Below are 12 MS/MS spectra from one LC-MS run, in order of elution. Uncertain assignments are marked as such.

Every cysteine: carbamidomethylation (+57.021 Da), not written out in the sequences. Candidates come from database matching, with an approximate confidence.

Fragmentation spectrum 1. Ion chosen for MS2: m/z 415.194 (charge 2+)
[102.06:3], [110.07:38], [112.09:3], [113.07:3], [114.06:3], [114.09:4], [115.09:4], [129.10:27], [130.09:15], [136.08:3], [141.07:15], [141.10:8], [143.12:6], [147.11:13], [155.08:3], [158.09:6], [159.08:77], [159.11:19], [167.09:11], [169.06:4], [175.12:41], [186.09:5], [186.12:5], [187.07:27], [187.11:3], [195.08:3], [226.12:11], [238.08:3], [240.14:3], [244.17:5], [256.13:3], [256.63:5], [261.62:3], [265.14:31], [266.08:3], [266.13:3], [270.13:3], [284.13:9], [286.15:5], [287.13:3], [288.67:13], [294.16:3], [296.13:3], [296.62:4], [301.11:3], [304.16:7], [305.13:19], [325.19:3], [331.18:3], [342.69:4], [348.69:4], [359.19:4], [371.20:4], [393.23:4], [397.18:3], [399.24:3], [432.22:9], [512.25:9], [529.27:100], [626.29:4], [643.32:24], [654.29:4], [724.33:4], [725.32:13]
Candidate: DANPQER (near certain)
Theoretical neutral mass: 828.3726 Da; Bond coverage: 5 of 6; Protein match: Scinderin (PAL_GLEAN10021783, L5KNQ4)
Fragment ions: immonium E = 102.06, immonium R-NH3 = 112.09, y1-NH3 = 158.09, a2 = 159.08, b2-H2O = 169.06, y1 = 175.12, int AN = 186.09, b2 = 187.07, int PQ = 226.12, y4-H2O++ = 256.13, y4-NH3++ = 256.63, y4++ = 265.14, y2-H2O = 286.15, y2-NH3 = 287.13, b3 = 301.11, y2 = 304.16, y3 = 432.22, y4-NH3 = 512.25, y4 = 529.27, y5-NH3 = 626.29, y5 = 643.32

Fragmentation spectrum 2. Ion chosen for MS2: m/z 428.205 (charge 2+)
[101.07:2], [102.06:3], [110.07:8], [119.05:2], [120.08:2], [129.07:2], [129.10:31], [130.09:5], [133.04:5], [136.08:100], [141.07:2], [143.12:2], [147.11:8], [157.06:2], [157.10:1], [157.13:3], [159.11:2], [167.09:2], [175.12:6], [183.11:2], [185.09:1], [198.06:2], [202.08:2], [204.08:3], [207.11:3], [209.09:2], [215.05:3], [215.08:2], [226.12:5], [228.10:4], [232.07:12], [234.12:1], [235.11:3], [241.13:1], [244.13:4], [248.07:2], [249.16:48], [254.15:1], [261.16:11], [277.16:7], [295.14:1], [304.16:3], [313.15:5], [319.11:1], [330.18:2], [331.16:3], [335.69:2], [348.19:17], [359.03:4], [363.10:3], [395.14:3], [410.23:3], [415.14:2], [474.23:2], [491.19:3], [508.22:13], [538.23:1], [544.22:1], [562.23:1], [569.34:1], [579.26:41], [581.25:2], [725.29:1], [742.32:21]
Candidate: LYACSNK (near certain)
Theoretical neutral mass: 854.3956 Da; Bond coverage: 6 of 6; Protein match: Scinderin (PAL_GLEAN10021783, L5KNQ4)
Fragment ions: y1-H2O = 129.10, y1-NH3 = 130.09, immonium C(cam) = 133.04, immonium Y = 136.08, y1 = 147.11, int SN = 202.08, int AC-CO = 204.08, int YA-CO = 207.11, int AC = 232.07, int YA = 235.11, y2-NH3 = 244.13, int CS = 248.07, a2 = 249.16, y2 = 261.16, b2 = 277.16, int ACS = 319.11, b3-H2O = 330.18, y3-NH3 = 331.16, b3 = 348.19, int YAC = 395.14, y4-NH3 = 491.19, b4 = 508.22, y5-NH3 = 562.23, y5 = 579.26, y6-NH3 = 725.29, y6 = 742.32

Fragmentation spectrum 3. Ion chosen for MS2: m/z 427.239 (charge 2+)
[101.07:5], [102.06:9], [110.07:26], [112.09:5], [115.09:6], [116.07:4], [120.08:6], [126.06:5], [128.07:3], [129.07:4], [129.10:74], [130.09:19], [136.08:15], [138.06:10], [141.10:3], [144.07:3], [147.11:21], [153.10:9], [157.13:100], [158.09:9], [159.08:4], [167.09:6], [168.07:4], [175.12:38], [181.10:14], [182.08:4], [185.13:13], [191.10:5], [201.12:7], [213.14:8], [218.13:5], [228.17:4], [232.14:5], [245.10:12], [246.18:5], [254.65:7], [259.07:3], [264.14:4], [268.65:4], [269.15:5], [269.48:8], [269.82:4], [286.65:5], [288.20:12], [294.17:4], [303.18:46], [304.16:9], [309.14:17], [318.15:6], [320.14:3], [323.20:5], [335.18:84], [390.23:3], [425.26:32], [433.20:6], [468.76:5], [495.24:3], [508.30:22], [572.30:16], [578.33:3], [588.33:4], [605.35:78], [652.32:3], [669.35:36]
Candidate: ALPM[Oxidation]HIR (very likely)
Theoretical neutral mass: 852.4640 Da; Bond coverage: 5 of 6; Protein match: Beta-lactoglobulin (LGB, P02754)
Fragment ions: immonium H = 110.07, immonium R-NH3 = 112.09, a2 = 157.13, y1-NH3 = 158.09, y1 = 175.12, b2 = 185.13, int PM[Oxidation] = 245.10, y4-CH4SO++ = 254.65, y4++ = 286.65, y2 = 288.20, y5-CH4SO++ = 303.18, y5++ = 335.18, y3 = 425.26, int LPM[Oxidation]H = 495.24, y4-CH4SO = 508.30, y4 = 572.30, y5-CH4SO = 605.35, y5-NH3 = 652.32, y5 = 669.35

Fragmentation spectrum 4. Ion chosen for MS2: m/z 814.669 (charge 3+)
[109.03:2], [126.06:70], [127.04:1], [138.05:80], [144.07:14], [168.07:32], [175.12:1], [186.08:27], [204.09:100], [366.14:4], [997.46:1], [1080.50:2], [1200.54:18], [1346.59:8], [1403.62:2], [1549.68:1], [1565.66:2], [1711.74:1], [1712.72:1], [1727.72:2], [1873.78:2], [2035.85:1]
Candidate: no confident match

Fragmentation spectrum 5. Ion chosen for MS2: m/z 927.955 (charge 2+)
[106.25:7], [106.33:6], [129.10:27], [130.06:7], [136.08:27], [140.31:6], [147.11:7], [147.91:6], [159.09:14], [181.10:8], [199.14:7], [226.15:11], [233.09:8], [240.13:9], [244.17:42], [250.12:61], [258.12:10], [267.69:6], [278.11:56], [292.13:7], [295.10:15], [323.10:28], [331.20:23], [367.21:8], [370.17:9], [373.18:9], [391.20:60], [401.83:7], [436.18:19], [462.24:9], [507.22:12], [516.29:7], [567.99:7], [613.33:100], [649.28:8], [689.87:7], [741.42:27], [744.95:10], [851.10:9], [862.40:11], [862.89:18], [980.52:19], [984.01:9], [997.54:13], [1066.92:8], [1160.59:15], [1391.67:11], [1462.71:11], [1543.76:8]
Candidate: no peptide assigned

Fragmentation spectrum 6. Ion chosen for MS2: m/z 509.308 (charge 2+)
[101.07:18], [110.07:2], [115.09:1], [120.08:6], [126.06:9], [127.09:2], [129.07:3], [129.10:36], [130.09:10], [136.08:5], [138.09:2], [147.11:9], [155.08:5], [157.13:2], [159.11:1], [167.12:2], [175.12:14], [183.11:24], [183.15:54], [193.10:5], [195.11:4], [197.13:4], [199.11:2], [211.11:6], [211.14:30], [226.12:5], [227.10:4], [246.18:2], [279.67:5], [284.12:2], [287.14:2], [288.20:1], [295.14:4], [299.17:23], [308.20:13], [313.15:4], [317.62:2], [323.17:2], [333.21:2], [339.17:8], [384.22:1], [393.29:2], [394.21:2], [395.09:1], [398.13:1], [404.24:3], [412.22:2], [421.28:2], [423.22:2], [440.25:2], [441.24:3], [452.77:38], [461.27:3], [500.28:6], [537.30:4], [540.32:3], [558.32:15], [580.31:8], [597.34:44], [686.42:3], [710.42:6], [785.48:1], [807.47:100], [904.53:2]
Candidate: LPPLPPVER (near certain)
Theoretical neutral mass: 1016.6019 Da; Bond coverage: 6 of 8; Protein match: Double-stranded RNA-binding protein Staufen homolog 1 (PAL_GLEAN10024452, L5K0J5)
Fragment ions: int PP-CO = 167.12, y1 = 175.12, a2 = 183.15, int PP = 195.11, int PV = 197.13, b2 = 211.14, y2-NH3 = 287.14, y5++ = 299.17, b3 = 308.20, a4 = 393.29, y7++ = 404.24, b4 = 421.28, int PPVE = 423.22, y8++ = 452.77, y4 = 500.28, y5-NH3 = 580.31, y5 = 597.34, y6 = 710.42, y7 = 807.47, y8 = 904.53

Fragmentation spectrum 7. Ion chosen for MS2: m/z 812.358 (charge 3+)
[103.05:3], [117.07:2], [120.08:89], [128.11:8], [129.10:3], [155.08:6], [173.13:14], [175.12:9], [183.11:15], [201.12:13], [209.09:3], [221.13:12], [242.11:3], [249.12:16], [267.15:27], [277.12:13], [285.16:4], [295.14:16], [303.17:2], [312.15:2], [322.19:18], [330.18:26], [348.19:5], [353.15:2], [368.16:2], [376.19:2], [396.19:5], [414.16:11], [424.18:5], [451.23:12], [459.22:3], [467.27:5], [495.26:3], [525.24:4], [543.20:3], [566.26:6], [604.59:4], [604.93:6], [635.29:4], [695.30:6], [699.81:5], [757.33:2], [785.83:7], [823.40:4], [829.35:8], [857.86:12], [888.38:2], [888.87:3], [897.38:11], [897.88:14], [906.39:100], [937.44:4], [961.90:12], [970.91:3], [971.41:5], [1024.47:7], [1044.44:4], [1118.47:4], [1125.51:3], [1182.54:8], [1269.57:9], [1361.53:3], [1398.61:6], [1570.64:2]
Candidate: VTFFEPGSGDESGTSNKEDEFR (near certain)
Theoretical neutral mass: 2434.0561 Da; Bond coverage: 20 of 21; Protein match: Double-stranded RNA-binding protein Staufen homolog 1 (PAL_GLEAN10024452, L5K0J5)
Fragment ions: immonium F = 120.08, int PG = 155.08, a2 = 173.13, y1 = 175.12, b2-H2O = 183.11, b2 = 201.12, int TF-CO = 221.13, int PGS = 242.11, int TF = 249.12, int FF-CO = 267.15, int FE = 277.12, int FF = 295.14, y2 = 322.19, b3-H2O = 330.18, b3 = 348.19, int TFF = 396.19, int PGSGD = 414.16, int FFE = 424.18, y3 = 451.23, int SNKE = 459.22, a4 = 467.27, b4 = 495.26, int PGSGDE = 543.20, y4 = 566.26, y11++ = 635.29, y5 = 695.30, y12++ = 699.81, y13++ = 757.33, y14++ = 785.83, y6 = 823.40, y15++ = 829.35, y16++ = 857.86, y17-H2O++ = 897.38, y17-NH3++ = 897.88, y17++ = 906.39, y7 = 937.44, y18-H2O++ = 961.90, y18++ = 970.91, y18++ isotope = 971.41, y8 = 1024.47, y19++ = 1044.44, y9 = 1125.51, y10 = 1182.54, y11 = 1269.57, y12 = 1398.61

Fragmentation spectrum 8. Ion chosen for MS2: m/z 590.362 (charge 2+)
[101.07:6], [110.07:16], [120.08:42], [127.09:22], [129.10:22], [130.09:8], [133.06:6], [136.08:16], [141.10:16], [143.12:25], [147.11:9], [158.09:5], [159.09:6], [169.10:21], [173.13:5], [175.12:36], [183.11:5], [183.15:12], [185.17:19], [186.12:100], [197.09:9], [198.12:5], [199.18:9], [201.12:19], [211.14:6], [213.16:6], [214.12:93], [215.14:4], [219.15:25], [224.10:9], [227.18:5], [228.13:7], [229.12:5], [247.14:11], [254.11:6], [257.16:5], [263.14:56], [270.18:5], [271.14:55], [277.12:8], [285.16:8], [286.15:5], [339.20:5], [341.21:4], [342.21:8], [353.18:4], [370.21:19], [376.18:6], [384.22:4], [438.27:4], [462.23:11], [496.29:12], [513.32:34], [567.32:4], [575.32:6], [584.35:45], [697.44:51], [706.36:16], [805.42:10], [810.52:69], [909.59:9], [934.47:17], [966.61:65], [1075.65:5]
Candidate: NVGVILAPLQR (near certain)
Theoretical neutral mass: 1178.7135 Da; Bond coverage: 7 of 10; Protein match: Nicotinamide-nucleotide adenylyltransferase (PAL_GLEAN10013022, L5KG64)
Fragment ions: immonium Q = 101.07, int AP-CO = 141.10, y1-NH3 = 158.09, int AP = 169.10, y1 = 175.12, int PL-CO = 183.15, int VI-CO = 185.17, a2 = 186.12, b2-NH3 = 197.09, int IL-CO = 199.18, int PL = 211.14, int VI = 213.16, b2 = 214.12, int IL = 227.18, b3-NH3 = 254.11, int GVI = 270.18, b3 = 271.14, y2-NH3 = 286.15, int PLQ = 339.20, a4 = 342.21, b4-NH3 = 353.18, b4 = 370.21, y4-NH3 = 496.29, y4 = 513.32, y5-NH3 = 567.32, y5 = 584.35, y6 = 697.44, y7 = 810.52, y8 = 909.59, y9 = 966.61

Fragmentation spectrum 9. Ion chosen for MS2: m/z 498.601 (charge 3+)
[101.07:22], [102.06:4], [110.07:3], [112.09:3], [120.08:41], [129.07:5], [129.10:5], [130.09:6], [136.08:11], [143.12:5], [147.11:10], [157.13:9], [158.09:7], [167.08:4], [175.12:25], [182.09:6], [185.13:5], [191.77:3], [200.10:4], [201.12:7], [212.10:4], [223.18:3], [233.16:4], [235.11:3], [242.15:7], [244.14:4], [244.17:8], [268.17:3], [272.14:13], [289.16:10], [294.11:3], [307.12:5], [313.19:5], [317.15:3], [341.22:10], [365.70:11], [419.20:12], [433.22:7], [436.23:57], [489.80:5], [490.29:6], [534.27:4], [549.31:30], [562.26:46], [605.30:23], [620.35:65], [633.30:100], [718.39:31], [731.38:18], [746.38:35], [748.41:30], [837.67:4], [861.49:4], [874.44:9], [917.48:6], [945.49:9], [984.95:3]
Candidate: RFEEALQAIFNR (near certain)
Theoretical neutral mass: 1492.7787 Da; Bond coverage: 9 of 11; Protein match: Unconventional myosin-Id (PAL_GLEAN10019886, L5JR20)
Fragment ions: immonium Q = 101.07, immonium E = 102.06, immonium R-NH3 = 112.09, immonium F = 120.08, int AL-CO = 157.13, y1-NH3 = 158.09, y1 = 175.12, int AL = 185.13, int QA = 200.10, int LQ = 242.15, y2-NH3 = 272.14, y2 = 289.16, int ALQ = 313.19, b5++ = 317.15, y3-NH3 = 419.20, b3 = 433.22, y3 = 436.23, a4 = 534.27, y4 = 549.31, b4 = 562.26, a5 = 605.30, y5 = 620.35, b5 = 633.30, a6 = 718.39, y6-NH3 = 731.38, b6 = 746.38, y6 = 748.41, y7 = 861.49, b7 = 874.44, a8 = 917.48, b8 = 945.49

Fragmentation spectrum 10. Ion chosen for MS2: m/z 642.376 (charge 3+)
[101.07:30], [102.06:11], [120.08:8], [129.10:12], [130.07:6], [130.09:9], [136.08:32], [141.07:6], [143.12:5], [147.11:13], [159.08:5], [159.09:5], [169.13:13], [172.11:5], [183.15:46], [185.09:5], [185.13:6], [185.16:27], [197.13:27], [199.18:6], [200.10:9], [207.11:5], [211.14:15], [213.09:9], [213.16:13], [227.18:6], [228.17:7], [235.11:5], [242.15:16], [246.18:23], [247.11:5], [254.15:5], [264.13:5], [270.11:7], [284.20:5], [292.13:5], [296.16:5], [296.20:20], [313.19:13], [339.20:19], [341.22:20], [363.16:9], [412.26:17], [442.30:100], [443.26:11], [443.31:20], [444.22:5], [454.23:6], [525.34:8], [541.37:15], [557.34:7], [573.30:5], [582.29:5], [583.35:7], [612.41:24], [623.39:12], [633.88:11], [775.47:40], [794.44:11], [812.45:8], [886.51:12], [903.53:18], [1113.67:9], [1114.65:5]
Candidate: VLQALGTEPIQYAVPVVK (near certain)
Theoretical neutral mass: 1924.1033 Da; Bond coverage: 12 of 17; Protein match: Unconventional myosin-Ic (PAL_GLEAN10020002, L5JUE5)
Fragment ions: immonium Q = 101.07, immonium E = 102.06, y1-H2O = 129.10, y1-NH3 = 130.09, immonium Y = 136.08, int GT-H2O = 141.07, y1 = 147.11, int GT = 159.08, int VP-CO = 169.13, int QA-CO = 172.11, int PI-CO = 183.15, int AL = 185.13, a2 = 185.16, int VP = 197.13, int QA = 200.10, int YA-CO = 207.11, int PI = 211.14, b2 = 213.16, y2-H2O = 228.17, int YA = 235.11, int LQ = 242.15, y2 = 246.18, int QY-CO = 264.13, int QY = 292.13, int VPV = 296.20, int LQA = 313.19, int PIQ = 339.20, b3 = 341.22, int QYA = 363.16, b4 = 412.26, y4 = 442.30, b5 = 525.34, y5 = 541.37, y10++ = 557.34, int PIQYA = 573.30, y6 = 612.41, y7 = 775.47, b8-H2O = 794.44, b8 = 812.45, y8-NH3 = 886.51, y8 = 903.53, y10 = 1113.67

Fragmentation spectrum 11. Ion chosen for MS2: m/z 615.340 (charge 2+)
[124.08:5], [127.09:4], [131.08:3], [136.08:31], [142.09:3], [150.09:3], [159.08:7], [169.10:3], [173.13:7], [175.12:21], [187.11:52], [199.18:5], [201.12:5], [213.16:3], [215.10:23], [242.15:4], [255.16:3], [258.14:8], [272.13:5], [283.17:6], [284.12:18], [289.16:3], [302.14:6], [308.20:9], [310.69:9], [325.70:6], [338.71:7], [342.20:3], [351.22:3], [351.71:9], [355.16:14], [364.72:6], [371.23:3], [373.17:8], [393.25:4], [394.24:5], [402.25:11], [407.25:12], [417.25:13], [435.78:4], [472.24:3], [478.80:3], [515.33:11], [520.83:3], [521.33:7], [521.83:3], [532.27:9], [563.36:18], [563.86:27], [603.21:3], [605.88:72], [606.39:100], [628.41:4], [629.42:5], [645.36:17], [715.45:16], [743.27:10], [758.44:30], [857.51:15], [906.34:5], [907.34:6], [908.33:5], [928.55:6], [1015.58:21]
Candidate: DVSAVLIDLER (near certain)
Theoretical neutral mass: 1228.6663 Da; Bond coverage: 8 of 10; Protein match: Double-stranded RNA-specific adenosine deaminase (PAL_GLEAN10005451, L5JUV0)
Fragment ions: y1 = 175.12, a2 = 187.11, b2 = 215.10, int VSA = 258.14, b3-H2O = 284.12, b3 = 302.14, int LID = 342.20, b4-H2O = 355.16, int SAVL = 371.23, b4 = 373.17, y3 = 417.25, b5 = 472.24, y4 = 532.27, y5 = 645.36, y6 = 758.44, y7 = 857.51, y8 = 928.55, y9 = 1015.58

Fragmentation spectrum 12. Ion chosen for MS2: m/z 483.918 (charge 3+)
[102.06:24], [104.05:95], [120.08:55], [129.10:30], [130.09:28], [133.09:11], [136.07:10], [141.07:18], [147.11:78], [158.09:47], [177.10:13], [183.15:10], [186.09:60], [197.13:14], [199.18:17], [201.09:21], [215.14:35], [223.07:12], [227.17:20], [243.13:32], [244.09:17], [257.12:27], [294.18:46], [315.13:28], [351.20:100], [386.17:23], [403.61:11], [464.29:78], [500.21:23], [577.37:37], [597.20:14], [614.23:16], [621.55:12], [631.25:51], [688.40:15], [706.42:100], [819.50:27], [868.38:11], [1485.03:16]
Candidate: NAAENMLEILGFK (near certain)
Theoretical neutral mass: 1448.7334 Da; Bond coverage: 11 of 12; Protein match: Double-stranded RNA-binding protein Staufen homolog 1 (PAL_GLEAN10024452, L5K0J5)
Fragment ions: immonium E = 102.06, immonium M = 104.05, immonium F = 120.08, y1-H2O = 129.10, y1-NH3 = 130.09, y1 = 147.11, a2 = 158.09, b2 = 186.09, int IL-CO = 199.18, int AE = 201.09, int LE-CO = 215.14, int IL = 227.17, int LE = 243.13, int EN = 244.09, b3 = 257.12, y2 = 294.18, int AEN = 315.13, y3 = 351.20, b4 = 386.17, y4 = 464.29, b5 = 500.21, y5 = 577.37, b6-NH3 = 614.23, b6 = 631.25, y6-H2O = 688.40, y6 = 706.42, y7 = 819.50

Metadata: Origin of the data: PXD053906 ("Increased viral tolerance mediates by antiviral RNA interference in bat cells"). This one is from Pteropus alecto. PaKi cells infected with SINV-GFP (MOI 0.5, 24 h); lysates immunoprecipitated with J2 anti-dsRNA or IgG on Protein A/G beads, eluted in SDS buffer; nanoLC-MS/MS on Easy-nLC 1000 with Q Exactive; label-free intensity quantification. Sample conditions: strain: PaKi (bat kidney cell line); material: cell lysate immunoprecipitate; treatment: Sindbis virus (SINV-GFP) infection; dose: MOI 0.5; time: 24 h post infection; extract: J2 anti-dsRNA antibody pull-down. enzyme=trypsin. MS/MS on Q Exactive HF, fragmentation by HCD.